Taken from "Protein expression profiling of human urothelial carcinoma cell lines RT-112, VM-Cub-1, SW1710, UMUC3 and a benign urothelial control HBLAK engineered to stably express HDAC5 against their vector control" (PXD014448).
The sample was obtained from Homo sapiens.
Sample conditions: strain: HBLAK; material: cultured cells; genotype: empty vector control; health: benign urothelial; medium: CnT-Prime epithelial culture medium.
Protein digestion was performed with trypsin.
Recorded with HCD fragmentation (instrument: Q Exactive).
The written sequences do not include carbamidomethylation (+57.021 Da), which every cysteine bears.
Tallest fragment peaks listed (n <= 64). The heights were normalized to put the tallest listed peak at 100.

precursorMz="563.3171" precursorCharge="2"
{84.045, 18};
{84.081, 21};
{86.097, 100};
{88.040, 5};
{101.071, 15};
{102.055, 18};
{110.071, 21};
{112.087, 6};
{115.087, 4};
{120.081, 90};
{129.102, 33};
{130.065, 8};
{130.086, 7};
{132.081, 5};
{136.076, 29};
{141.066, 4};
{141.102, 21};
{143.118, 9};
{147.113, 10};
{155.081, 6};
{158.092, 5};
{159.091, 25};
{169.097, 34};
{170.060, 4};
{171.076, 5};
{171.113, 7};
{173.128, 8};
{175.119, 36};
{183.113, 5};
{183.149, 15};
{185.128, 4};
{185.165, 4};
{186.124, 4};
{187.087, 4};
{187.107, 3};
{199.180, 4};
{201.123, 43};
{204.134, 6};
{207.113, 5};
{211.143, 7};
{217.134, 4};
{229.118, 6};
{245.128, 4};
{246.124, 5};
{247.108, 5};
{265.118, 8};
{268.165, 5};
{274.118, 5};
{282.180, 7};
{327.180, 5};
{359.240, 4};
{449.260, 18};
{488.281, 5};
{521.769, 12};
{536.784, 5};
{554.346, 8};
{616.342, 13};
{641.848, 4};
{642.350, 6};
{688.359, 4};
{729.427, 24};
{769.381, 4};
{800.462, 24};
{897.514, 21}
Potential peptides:
1. DLPALQEALR (prob. 0.99)
Formula: C49H84N14O16; Explained intensity: 43%; Backbone bonds with an ion: 7 of 9; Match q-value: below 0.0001; Residues whose order the peaks leave open: D1-L2, A8-L9
Explained peaks: y1 +R at 175.119 | y3 +AL at 359.240 | y4 +E at 488.281 | y5 +Q at 616.342 | y6 +L at 729.427 | y7 +A at 800.462 | y8 +P at 897.514 | y8 2+ at 449.260 | b2 +DL at 229.118 | y1-NH3 at 158.092 | a1 at 88.040 | a2 at 201.123 | internal LPA at 282.180 | Imm-E-H2O at 84.045 | Imm-L/I at 86.097 | Imm-Q at 101.071 | Imm-E at 102.055 | Imm-R-NH3 at 112.087